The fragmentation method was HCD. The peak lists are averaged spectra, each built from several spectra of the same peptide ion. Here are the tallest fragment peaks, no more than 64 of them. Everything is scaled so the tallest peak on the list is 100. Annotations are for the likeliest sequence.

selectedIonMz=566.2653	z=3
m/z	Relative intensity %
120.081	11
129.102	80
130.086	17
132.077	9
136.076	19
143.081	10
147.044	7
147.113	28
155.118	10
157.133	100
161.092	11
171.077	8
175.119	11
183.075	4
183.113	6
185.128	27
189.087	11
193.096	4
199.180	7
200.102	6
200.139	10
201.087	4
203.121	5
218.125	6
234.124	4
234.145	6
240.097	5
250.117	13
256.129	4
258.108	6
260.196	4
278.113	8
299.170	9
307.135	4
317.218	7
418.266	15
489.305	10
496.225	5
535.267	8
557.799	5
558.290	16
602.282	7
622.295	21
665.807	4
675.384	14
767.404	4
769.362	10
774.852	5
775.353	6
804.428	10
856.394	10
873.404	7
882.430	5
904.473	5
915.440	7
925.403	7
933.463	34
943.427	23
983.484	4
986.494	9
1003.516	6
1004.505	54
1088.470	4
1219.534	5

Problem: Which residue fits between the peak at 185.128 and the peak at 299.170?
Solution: Gap of 114.042 observed, consistent with residue mass 114.043 for asparagine (N).

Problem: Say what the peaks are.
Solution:
ion	m/z
y1 +K	147.113
y2 +S	234.145
y6	767.404
y7 +D	882.430
y8 +T	983.484
y10++ +GY	602.282
b2 +AI	185.128
b3 +N	299.170
y1-H2O	129.102
y1-NH3	130.086
a2	157.133
imm. Y	136.076

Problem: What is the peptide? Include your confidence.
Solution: AINY(diox)GYTDDRVYSK
Confidence in the match: confident, 99%
Alternative assignments: none